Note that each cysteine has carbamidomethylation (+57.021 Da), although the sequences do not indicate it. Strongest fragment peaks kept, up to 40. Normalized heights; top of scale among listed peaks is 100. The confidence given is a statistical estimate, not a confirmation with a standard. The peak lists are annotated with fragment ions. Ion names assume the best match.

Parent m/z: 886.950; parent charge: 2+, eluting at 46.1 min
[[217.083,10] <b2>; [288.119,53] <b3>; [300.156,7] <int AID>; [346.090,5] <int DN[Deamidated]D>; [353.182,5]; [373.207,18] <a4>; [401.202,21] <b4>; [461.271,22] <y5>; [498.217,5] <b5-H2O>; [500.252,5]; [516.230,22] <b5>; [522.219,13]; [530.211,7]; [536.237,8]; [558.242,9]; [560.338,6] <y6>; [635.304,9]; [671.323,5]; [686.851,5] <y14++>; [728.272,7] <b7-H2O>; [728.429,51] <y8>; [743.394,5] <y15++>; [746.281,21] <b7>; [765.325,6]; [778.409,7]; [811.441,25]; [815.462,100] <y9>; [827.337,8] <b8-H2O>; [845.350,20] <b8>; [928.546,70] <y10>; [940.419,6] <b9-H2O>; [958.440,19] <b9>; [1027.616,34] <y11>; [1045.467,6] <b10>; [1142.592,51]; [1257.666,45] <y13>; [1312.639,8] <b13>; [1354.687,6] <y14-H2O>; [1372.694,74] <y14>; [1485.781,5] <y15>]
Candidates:
1. SEAIDN[Deamidated]DVISPAVGSGIK (0.98)
PTMs: deamidation on N6
Molecular formula: C75H125N19O30
Calculated monoisotopic mass: 1771.8840 Da
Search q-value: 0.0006
Observed mass: 1771.885 Da
Residues whose order the peaks leave open: S1-E2, N6-D7, P11-A12, G14-K18

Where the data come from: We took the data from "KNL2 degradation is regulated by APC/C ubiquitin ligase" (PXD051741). Sample species: Arabidopsis thaliana. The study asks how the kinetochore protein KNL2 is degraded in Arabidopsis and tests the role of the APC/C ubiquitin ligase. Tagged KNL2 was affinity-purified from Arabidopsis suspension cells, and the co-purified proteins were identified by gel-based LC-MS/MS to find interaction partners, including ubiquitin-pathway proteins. Peptides were generated by digestion with trypsin. What were the spectra measured on? maXis.